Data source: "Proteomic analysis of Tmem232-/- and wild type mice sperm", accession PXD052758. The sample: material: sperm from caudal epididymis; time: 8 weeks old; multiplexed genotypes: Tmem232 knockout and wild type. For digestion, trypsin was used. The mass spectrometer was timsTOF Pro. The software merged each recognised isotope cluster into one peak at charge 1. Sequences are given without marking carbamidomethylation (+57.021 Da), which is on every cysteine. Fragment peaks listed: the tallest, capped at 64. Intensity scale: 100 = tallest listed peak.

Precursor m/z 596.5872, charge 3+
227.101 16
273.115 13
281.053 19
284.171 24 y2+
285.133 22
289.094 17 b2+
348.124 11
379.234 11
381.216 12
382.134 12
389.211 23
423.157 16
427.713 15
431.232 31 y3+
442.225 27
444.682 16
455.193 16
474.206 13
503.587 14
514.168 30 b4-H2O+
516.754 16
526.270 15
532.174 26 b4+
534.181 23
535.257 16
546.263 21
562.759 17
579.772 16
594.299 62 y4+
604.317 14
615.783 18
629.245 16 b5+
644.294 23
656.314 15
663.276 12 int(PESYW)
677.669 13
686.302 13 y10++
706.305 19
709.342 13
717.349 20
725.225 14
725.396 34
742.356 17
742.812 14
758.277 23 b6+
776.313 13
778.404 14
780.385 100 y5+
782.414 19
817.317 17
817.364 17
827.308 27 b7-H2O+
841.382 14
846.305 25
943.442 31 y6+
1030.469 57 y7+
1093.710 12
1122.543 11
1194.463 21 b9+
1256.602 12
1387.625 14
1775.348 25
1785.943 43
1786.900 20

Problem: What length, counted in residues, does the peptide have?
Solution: It contains 13 residues.

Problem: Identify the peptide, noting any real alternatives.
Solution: CQQDPESYWYFHK
Probability correct: 0.99
Also possible: none

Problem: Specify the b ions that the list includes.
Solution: b2, b4, b5, b6 and b9.